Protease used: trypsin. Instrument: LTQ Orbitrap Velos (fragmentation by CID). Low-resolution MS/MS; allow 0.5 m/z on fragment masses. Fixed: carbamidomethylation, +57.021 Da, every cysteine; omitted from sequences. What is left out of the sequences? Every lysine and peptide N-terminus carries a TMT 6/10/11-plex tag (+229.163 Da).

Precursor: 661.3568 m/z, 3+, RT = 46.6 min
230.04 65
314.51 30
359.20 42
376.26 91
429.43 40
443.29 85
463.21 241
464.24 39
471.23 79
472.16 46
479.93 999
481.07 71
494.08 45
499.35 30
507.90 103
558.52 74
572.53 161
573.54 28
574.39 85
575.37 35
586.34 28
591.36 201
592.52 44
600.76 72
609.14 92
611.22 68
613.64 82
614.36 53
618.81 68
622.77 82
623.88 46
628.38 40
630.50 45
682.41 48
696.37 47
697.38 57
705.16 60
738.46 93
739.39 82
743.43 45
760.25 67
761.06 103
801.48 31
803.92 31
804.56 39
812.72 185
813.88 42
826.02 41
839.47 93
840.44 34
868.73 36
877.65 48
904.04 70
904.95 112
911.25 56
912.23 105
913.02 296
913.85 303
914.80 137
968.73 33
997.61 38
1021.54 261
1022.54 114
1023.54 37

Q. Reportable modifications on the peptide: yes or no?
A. No, nothing to report.

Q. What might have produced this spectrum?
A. EIRQEEETFQSK - 0.99

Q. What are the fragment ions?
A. [(376.26, "y1"), (443.29, "b5^2"), (463.21, "y2"), (464.24, "y2 M+1"), (507.90, "b6^2"), (572.53, "b7^2"), (574.39, "y3-NH3"), (575.37, "y3-NH3 M+1"), (591.36, "y3"), (592.52, "y3 M+1"), (613.64, "y8^2 or b8-H2O^2"), (622.77, "b8^2"), (628.38, "b3"), (696.37, "b9^2"), (738.46, "y4"), (812.72, "y11^2"), (839.47, "y5"), (840.44, "y5 M+1")]